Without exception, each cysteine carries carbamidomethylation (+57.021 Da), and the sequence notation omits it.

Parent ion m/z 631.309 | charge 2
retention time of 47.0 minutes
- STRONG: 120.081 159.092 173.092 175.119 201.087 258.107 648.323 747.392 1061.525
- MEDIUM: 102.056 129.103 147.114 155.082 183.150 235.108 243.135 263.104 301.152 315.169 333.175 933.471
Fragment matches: immonium E at 102.06, y1-H2O at 129.10, y1 at 147.11, immonium W at 159.09, a2 at 173.09, b2 at 201.09, b3 at 258.11, y3-H2O at 315.17, y3 at 333.18, y6 at 648.32, y7 at 747.39, y8 at 933.47, y10 at 1061.53
Proposed peptides:
1. AEGAWVTDVEGK - 99%
Elemental formula: C55H84N14O20
Explained intensity: 71%
Backbone bonds with an ion: 7 of 11
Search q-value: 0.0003
Protein match: ornithine aminotransferase (rocD, A0AAJ5VAC7)
Location: 30-41
Residues whose order the peaks leave open: A1-E2, T7-V9, E10-G11

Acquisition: The sample is from Microbacterium sp. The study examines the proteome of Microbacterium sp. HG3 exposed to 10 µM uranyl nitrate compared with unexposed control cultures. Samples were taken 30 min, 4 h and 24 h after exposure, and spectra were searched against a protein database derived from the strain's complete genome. Experimental condition: strain: HG3. Proteolysis was carried out with trypsin. The mass spectrometer was Q Exactive HF.